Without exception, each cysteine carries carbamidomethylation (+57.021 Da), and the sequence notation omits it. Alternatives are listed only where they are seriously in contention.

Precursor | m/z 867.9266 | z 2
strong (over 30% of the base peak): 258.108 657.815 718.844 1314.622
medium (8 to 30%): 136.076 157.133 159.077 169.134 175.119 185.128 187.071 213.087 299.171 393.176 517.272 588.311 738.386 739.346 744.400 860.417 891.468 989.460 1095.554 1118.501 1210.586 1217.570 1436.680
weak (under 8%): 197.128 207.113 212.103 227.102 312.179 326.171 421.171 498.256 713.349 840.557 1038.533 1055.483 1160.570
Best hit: AINPEN[+0.9840]GFFGVAPGTSR (firm)
Precursor mass error: +0.8 ppm
Explained intensity: 29%
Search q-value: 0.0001
Organism: Psylliodes chrysocephalus
Neutral mass: 1733.839 Da
Order taken from the database: A1-I2, P4-E5, G10-V11, P13-S16
Peak annotations:
157.133: a2
175.119: y1
185.128: b2
299.171: b3
517.272: y5
588.311: y6
718.844: y14(2+)
744.400: y8
891.468: y9
1038.533: y10
1095.554: y11
1210.586: y12
1436.680: y14

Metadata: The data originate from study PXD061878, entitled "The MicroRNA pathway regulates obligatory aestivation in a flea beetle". This sample is of Psylliodes chrysocephalus origin. Experimental condition: material: whole body, adult females (pool of 4). The digest was prepared with trypsin. Precursors were fragmented using HCD; instrument: Q Exactive.